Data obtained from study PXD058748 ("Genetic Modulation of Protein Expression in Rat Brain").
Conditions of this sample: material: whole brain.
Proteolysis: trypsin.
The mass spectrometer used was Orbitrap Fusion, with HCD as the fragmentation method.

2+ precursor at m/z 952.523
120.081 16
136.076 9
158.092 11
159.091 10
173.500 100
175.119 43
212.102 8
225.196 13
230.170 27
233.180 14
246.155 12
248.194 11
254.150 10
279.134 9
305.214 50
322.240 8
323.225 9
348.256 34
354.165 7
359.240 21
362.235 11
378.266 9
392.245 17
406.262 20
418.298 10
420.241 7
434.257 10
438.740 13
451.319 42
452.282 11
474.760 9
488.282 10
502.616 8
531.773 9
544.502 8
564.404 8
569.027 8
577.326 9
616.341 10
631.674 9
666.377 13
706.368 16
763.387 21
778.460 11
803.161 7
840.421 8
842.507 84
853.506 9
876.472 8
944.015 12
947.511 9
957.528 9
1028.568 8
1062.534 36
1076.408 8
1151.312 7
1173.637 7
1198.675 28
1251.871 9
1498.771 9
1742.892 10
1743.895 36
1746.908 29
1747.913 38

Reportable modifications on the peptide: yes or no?
Yes. The peptide carries the following: a TMTpro tag on the N-terminus.

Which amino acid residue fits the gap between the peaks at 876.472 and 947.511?
The gap equals 71.039 and corresponds to alanine (A), which has a residue mass of 71.037.

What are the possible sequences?
[TMTpro]-TGGGEGLADLLQELAR
P(correct): 99%

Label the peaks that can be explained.
175.119 = y1; 246.155 = y2; 359.240 = y3; 488.282 = y4; 616.341 = y5; 842.507 = y7; 957.528 = y8; 1028.568 = y9; 1198.675 = y11; 1498.771 = y15; 406.262 = b1; 577.326 = b4; 706.368 = b5; 763.387 = b6; 876.472 = b7; 947.511 = b8; 1062.534 = b9; 158.092 = y1-NH3; 378.266 = a1; 944.015 = prec-NH3++; 305.214 = tag ion

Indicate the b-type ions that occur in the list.
b1, b4, b5, b6, b7, b8 and b9.

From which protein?
AP-5 complex subunit beta-1 (Ap5b1, D3ZVB0), residues 584 to 599; the same sequence is also encoded elsewhere (other genes: 1).